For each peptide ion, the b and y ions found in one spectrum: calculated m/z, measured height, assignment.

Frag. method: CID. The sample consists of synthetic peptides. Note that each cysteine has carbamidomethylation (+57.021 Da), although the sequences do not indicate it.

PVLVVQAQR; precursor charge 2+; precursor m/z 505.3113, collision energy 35
175.119 / 6 <y1>
197.128 / 42 <b2>
303.178 / 10 <y2>
310.213 / 46 <b3>
374.215 / 19 <y3>
407.251 / 4 <y7++>
409.281 / 45 <b4>
456.785 / 2 <y8++>
601.342 / 85 <y5>
636.408 / 9 <b6>
700.410 / 57 <y6>
707.445 / 9 <b7>
813.494 / 100 <y7>
835.504 / 6 <b8>
912.562 / 5 <y8>

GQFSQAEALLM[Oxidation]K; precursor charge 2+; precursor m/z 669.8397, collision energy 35
294.148 / 30 <y2>
333.156 / 27 <b3>
407.232 / 77 <y3>
420.188 / 13 <b4>
460.250 / 4 <y8++>
503.766 / 2 <y9++>
520.316 / 70 <y4>
548.246 / 23 <b5>
577.300 / 96 <y10++>
591.353 / 69 <y5>
619.283 / 27 <b6>
641.329 / 4 <y11++>
720.396 / 65 <y6>
748.326 / 23 <b7>
791.433 / 100 <y7>
819.363 / 31 <b8>
919.492 / 34 <y8>
932.447 / 53 <b9>
1006.524 / 100 <y9>
1045.531 / 26 <b10>
1153.592 / 72 <y10>
1192.567 / 24 <b11>

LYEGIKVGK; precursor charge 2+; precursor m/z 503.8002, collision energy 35
147.113 / 1 <y1>
204.134 / 4 <y2>
277.155 / 32 <b2>
303.203 / 7 <y3>
365.727 / 9 <y7++>
406.197 / 7 <b3>
431.298 / 13 <y4>
447.258 / 35 <y8++>
463.219 / 4 <b4>
544.382 / 4 <y5>
576.303 / 4 <b5>
601.403 / 44 <y6>
704.398 / 2 <b6>
730.446 / 100 <y7>
803.466 / 5 <b7>
860.488 / 7 <b8>
893.509 / 8 <y8>

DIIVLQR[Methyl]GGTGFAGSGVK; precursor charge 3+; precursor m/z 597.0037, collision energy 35
229.118 / 19 <b2>
342.202 / 22 <b3>
412.219 / 5 <y9++>
426.769 / 17 <b7++>
441.271 / 19 <b4>
447.256 / 8 <y5>
455.279 / 4 <b8++>
469.241 / 2 <y11++>
483.790 / 4 <b9++>
518.293 / 10 <y6>
534.314 / 16 <b10++>
554.355 / 18 <b5>
562.825 / 4 <b11++>
618.328 / 16 <y13++>
636.359 / 5 <b12++>
665.362 / 40 <y7>
671.878 / 13 <b13++>
674.870 / 22 <y14++>
682.413 / 3 <b6>
722.383 / 13 <y8>
724.404 / 36 <y15++>
743.904 / 2 <b15++>
772.415 / 100 <b16++>
780.946 / 42 <y16++>
821.949 / 18 <b17++>
823.431 / 4 <y9>
837.489 / 1 <y17++>
880.452 / 2 <y10>
937.474 / 5 <y11>
966.573 / 2 <b9>

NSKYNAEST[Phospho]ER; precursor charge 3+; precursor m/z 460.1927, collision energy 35
175.119 / 10 <y1>
202.082 / 12 <b2>
243.091 / 3 <y3++>
247.124 / 2 <b4++>
286.607 / 12 <y4++>
304.162 / 19 <y2>
330.177 / 5 <b3>
339.664 / 26 <b6++>
351.129 / 47 <y5++>
386.647 / 41 <y6++>
404.185 / 43 <b7++>
447.701 / 64 <b8++>
493.241 / 5 <b4>
525.200 / 17 <y8++>
538.208 / 5 <b9++>
572.208 / 81 <y4>
589.248 / 88 <y9++>
602.730 / 3 <b10++>
607.283 / 16 <b5>
632.764 / 100 <y10++>
678.321 / 19 <b6>
701.250 / 26 <y5>
772.287 / 5 <y6>
807.363 / 5 <b7>
894.395 / 7 <b8>

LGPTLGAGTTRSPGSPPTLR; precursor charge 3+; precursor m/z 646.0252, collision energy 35
292.182 / 3 <y5++>
369.213 / 4 <b4>
412.735 / 8 <y8++>
456.251 / 3 <y9++>
482.297 / 19 <b5>
486.303 / 3 <y4>
513.291 / 5 <b11++>
534.301 / 8 <y10++>
539.319 / 5 <b6>
556.807 / 9 <b12++>
583.356 / 39 <y5>
584.825 / 11 <y11++>
605.333 / 7 <b13++>
610.356 / 11 <b7>
633.844 / 45 <b14++>
635.349 / 15 <y12++>
663.860 / 31 <y13++>
667.377 / 3 <b8>
670.388 / 1 <y6>
677.360 / 7 <b15++>
699.378 / 12 <y14++>
727.410 / 100 <y7>
768.425 / 3 <b9>
774.412 / 1 <b17++>
784.431 / 39 <y16++>
824.462 / 11 <y8>
834.955 / 11 <y17++>
869.473 / 5 <b10>
881.478 / 3 <b19++>
883.481 / 12 <y18++>
911.495 / 11 <y9>
1112.606 / 3 <b12>